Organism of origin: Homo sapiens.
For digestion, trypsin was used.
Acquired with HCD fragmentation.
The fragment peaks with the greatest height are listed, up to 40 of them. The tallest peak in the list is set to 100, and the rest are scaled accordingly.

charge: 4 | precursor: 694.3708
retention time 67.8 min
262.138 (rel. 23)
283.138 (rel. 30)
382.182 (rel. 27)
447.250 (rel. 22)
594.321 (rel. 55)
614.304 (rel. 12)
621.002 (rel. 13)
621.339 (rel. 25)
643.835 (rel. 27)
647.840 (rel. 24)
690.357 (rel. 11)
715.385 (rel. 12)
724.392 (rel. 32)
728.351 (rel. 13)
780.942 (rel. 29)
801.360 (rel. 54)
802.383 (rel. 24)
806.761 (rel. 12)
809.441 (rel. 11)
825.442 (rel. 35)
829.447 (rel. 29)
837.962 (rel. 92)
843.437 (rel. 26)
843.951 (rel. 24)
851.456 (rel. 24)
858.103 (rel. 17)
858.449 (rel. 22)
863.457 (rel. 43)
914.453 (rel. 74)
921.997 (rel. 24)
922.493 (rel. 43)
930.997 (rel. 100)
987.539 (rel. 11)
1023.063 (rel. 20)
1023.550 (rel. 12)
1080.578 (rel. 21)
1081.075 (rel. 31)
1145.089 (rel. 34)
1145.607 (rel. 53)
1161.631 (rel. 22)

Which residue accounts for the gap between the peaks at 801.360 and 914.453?
Delta = 113.093; match: leucine or isoleucine (L/I) (residue mass 113.084).

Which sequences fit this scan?
SVNGKEDAIWNLLRQAQEKFGKDK
Assignment confidence: very strong

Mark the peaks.
m/z 262.138: y2
m/z 283.138: b3-H2O
m/z 447.250: y4
m/z 594.321: y5
m/z 621.002: y15+++
m/z 621.339: y15+++ isotope
m/z 647.840: y22++++
m/z 715.385: y12-H2O++
m/z 724.392: y12++
m/z 780.942: y13++
m/z 801.360: b8
m/z 825.442: y21+++
m/z 829.447: y14-NH3++
m/z 837.962: y14++
m/z 851.456: y7
m/z 863.457: y22+++
m/z 914.453: b9
m/z 921.997: y15-H2O++
m/z 922.493: y15-NH3++
m/z 930.997: y15++
m/z 987.539: y16++
m/z 1023.063: y17++
m/z 1080.578: y18++
m/z 1081.075: y18++ isotope
m/z 1145.089: y19++